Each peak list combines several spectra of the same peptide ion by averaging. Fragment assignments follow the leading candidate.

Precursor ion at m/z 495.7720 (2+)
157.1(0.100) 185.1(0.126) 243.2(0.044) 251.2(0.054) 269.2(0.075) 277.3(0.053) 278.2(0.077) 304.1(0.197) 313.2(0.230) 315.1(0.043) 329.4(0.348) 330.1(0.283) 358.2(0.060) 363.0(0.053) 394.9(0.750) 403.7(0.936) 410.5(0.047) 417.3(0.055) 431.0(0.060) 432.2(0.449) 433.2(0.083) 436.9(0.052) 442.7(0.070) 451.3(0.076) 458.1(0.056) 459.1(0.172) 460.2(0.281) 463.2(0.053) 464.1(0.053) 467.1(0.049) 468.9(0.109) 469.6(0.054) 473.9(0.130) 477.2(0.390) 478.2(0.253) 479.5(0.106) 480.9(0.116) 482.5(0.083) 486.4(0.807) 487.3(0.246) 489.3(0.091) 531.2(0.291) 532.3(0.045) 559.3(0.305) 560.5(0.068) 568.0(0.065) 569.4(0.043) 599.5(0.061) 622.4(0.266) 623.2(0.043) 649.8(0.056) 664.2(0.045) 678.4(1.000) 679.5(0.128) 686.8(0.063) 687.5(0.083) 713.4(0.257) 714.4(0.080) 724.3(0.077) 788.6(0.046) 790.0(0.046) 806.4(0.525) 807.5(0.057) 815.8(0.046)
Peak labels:
304.1: y2+
432.2: y3+
531.2: y4+
678.4: y5+
806.4: y6+
403.7: y6++
185.1: b2+
313.2: b3+
460.2: b4+
559.3: b5+
687.5: b6+
157.1: a2+ or y1-H2O+
486.4: precursor-H2O++
433.2: y3+ isotope
532.3: y4+ isotope
679.5: y5+ isotope
807.5: y6+ isotope
Best match: AIQFVQER
P(correct): 0.99
PTMs: none; Share of listed intensity explained: 51%; Bond coverage: 5 of 7; Source protein: Uncharacterized AAA domain-containing protein C16E9.10c (SPBC16E9.10c, O14325); Taxon: Schizosaccharomyces pombe

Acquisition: The origin of the sample is Schizosaccharomyces pombe. Fragmentation was done with CID. The fragment scans are low resolution (about ±0.5 m/z).